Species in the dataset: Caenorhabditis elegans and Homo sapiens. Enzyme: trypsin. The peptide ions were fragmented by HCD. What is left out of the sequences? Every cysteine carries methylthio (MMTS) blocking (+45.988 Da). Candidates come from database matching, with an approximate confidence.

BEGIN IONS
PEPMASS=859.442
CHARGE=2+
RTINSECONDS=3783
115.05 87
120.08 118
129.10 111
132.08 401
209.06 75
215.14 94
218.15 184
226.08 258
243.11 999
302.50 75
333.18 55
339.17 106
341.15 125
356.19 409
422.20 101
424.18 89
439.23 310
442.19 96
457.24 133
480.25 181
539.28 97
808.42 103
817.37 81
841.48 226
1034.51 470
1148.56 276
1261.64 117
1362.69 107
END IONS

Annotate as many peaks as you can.
- y2, 218.15
- y3, 333.18
- y4, 480.25
- y7, 808.42
- y9, 1034.51
- y10, 1148.56
- y11, 1261.64
- y12, 1362.69
- b2, 243.11
- b3, 356.19
- b4, 457.24
- y1-18, 129.10
- b2-17, 226.08
- b3-17, 339.17
- b4-18, 439.23
- internal-LT, 215.14
- internal-NPE, 341.15
- internal-PENT, 442.19
- imm(F), 120.08

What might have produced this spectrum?
NQLTINPENTIFDAK - 99%

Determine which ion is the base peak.
m/z 243.11 corresponds to b2, i.e. the first 2 residues (NQ), charge 1+.

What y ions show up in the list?
y2, y3, y4, y7, y9, y10, y11 and y12.

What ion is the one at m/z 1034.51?
The peak at m/z 1034.51 comes from y9, that is, the last 9 residues (PENTIFDAK), charge 1+.